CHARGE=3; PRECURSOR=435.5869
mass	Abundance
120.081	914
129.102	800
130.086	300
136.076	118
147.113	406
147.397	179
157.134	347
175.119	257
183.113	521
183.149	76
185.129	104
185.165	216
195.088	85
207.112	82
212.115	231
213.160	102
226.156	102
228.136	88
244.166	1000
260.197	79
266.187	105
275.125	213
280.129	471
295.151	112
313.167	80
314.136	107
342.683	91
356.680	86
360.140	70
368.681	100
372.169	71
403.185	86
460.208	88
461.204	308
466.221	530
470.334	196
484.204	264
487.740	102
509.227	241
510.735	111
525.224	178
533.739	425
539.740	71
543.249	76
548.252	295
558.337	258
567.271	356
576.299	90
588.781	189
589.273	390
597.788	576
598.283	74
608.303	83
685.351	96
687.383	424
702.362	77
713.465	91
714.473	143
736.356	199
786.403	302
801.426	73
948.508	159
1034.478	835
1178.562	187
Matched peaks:
- y1 +K, 147.113
- y2 +P, 244.166
- b3 +FSH, 372.169
- b4 +H, 509.227
- b6 +VQ, 736.356
- b6++, 368.681
- b8 +LV, 948.508
- y1-H2O, 129.102
- y1-NH3, 130.086
- y2-H2O, 226.156
- a2, 207.112
- Imm-F, 120.081
Peptide: FSHHVQLVIPK [98%]
Elemental formula: C62H97N17O14 | Precursor mass error: -0.9 ppm | Explained intensity: 29% | Bonds covered: 6 of 10 | Source protein: Flavin-containing monooxygenase (LOC113494838, A0A7E5VLR0) | Order not shown by the fragments: F1-H3, V5-Q6, L7-V8

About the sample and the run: Species in the dataset: Spodoptera frugiperda and Trichoplusia ni. Sample conditions: strain: High Five; material: cells; extract: tryptic peptides, high pH reversed-phase prefractionated; method: MaxQuant Andromeda peak list, HCD FTMS. Proteolysis: trypsin. Fragment m/z values are singly charged equivalents where a charge could be assigned, and as recorded otherwise.